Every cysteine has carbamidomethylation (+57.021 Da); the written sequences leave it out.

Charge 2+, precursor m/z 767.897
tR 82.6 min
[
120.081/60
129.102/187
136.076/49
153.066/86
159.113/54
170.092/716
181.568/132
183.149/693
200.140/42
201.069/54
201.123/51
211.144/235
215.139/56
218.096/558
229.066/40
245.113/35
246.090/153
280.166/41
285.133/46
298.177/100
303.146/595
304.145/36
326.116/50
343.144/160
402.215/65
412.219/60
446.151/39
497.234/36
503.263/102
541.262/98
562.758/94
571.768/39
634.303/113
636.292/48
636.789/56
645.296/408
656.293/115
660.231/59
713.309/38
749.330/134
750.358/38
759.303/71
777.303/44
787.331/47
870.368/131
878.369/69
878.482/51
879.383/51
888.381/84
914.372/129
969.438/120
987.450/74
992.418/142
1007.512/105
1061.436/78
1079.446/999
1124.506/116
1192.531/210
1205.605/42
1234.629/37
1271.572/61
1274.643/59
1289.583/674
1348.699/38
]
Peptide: SVNNLESFQRVEL (uncertain)
Peaks accounted for: imm F (120.08), a(2) (159.11), y(7) (878.48), y(8) (1007.51), y(10) (1234.63), b(11) (1274.64), y(11) (1348.70)

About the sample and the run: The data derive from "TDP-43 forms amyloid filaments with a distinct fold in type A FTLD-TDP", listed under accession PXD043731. Species sampled: Homo sapiens. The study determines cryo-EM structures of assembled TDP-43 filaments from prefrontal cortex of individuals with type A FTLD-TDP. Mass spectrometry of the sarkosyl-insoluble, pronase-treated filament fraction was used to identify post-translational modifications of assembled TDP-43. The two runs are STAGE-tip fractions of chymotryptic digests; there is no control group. Proteins were subjected to digestion with chymotrypsin. Instrument: Orbitrap Eclipse; fragmentation: HCD.